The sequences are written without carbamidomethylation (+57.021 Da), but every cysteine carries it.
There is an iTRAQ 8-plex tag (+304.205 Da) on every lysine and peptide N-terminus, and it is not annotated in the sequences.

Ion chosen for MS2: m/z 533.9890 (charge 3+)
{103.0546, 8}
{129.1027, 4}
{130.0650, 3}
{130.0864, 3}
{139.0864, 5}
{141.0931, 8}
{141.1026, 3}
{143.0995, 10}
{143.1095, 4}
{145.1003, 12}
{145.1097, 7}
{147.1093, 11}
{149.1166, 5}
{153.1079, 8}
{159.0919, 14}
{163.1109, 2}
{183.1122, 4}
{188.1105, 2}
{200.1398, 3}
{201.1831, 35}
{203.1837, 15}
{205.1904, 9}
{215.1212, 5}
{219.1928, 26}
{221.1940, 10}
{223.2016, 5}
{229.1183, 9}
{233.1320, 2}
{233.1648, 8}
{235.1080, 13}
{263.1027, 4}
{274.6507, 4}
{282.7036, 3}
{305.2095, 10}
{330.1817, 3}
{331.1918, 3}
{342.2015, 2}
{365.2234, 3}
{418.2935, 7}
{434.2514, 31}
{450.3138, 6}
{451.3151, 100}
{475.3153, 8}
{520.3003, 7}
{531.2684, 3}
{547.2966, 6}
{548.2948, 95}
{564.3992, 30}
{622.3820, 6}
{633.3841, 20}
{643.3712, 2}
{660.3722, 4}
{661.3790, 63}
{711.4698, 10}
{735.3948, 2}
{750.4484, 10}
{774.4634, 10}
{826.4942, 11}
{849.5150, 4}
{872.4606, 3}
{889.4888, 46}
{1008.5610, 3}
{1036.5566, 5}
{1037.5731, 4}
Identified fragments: 451.3151 y1, 564.3992 y2, 282.7036 y2(2+), 711.4698 y3, 826.4942 y4, 434.2514 b1, 548.2948 b2, 661.3790 b3, 774.4634 b4, 889.4888 b5, 1036.5566 b6, 531.2684 b2-NH3, 643.3712 b3-H2O, 872.4606 b5-NH3, 520.3003 a2, 633.3841 a3, 1008.5610 a6, 229.1183 int(LD), 235.1080 int(DF-CO), 263.1027 int(DF), 342.2015 int(LLD), 305.2095 intact tag
Candidates, best first: {"ENLLDFIK": "99%"}
PTMs: only the fixed ones; Matched intensity: 62%; Bond coverage: 7 of 7; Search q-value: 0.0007; Species: Homo sapiens; Precursor neutral mass: 1598.945 Da; Residues whose order the peaks leave open: none

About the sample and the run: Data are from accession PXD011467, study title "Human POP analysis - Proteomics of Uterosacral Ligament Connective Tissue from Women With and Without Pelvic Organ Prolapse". Source species: Homo sapiens. Sample details: material: uterosacral ligament connective tissue. The protease here was trypsin. The experiment used Q Exactive as its mass spectrometer.